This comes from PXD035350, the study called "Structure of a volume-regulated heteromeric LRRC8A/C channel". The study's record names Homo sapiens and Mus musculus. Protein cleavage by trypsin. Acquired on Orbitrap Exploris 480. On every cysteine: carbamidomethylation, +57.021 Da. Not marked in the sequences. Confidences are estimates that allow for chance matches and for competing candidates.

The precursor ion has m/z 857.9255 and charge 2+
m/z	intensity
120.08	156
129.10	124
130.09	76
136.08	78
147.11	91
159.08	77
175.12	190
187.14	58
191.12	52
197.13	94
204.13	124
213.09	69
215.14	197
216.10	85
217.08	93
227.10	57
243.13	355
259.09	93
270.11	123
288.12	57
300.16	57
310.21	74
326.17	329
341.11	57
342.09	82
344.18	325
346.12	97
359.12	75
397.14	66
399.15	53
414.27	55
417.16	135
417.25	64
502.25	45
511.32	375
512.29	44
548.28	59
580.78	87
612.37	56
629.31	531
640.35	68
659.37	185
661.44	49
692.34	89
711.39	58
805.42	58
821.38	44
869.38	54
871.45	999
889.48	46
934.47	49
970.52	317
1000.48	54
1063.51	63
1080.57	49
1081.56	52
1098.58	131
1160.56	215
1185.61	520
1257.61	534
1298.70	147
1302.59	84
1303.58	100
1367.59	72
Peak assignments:
175.12: y1
659.37: y5
871.45: y7
970.52: y8
1098.58: y9
1185.61: y10
1298.70: y11
159.08: b2
288.12: b3
417.16: b4
1080.57: y9-H2O
1081.56: y9-NH3
270.11: b3-H2O
399.15: b4-H2O
346.12: internal SEE
Call: ASEELSQVPDEELLR (99%)
Cleavages seen: 9 of 14 | Observed mass: 1713.836 Da